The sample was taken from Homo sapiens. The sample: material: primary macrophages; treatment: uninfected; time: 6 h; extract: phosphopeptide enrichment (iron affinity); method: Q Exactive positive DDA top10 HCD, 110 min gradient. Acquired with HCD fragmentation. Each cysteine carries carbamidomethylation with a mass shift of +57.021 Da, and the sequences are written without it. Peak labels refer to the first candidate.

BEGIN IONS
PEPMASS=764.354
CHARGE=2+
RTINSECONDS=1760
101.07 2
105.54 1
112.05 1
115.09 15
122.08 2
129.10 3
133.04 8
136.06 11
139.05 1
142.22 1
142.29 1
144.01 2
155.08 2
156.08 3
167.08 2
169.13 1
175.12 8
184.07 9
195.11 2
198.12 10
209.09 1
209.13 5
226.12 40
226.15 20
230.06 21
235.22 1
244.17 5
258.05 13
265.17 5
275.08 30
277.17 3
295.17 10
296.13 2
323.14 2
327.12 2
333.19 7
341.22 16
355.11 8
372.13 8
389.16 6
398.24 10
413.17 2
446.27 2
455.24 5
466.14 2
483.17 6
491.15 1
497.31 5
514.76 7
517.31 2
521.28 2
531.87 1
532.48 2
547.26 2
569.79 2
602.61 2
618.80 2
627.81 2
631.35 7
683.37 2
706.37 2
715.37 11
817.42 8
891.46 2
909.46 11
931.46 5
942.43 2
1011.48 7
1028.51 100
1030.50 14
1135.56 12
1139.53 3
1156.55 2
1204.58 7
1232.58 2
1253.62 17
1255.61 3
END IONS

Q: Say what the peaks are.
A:
m/z 175.12: y1
m/z 333.19: y3
m/z 446.27: y4
m/z 517.31: y5
m/z 631.35: y6
m/z 817.42: y8
m/z 931.46: y9
m/z 1028.51: y10
m/z 514.76: y10++
m/z 1253.62: y12
m/z 275.08: b2
m/z 372.13: b3
m/z 1011.48: y10-NH3
m/z 618.80: y12-NH3++
m/z 258.05: b2-NH3
m/z 355.11: b3-NH3
m/z 483.17: b4-NH3
m/z 133.04: a1
m/z 198.12: internal-PQ-CO
m/z 226.12: internal-PQ
m/z 101.07: immonium Q

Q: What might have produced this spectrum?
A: CNPQPNGENAISAR
Reliability: very high, 99%

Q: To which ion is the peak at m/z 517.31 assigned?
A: The signal at m/z 517.31 is annotated y5: the last 5 residues (AISAR), charge 1+.

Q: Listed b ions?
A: b2 and b3.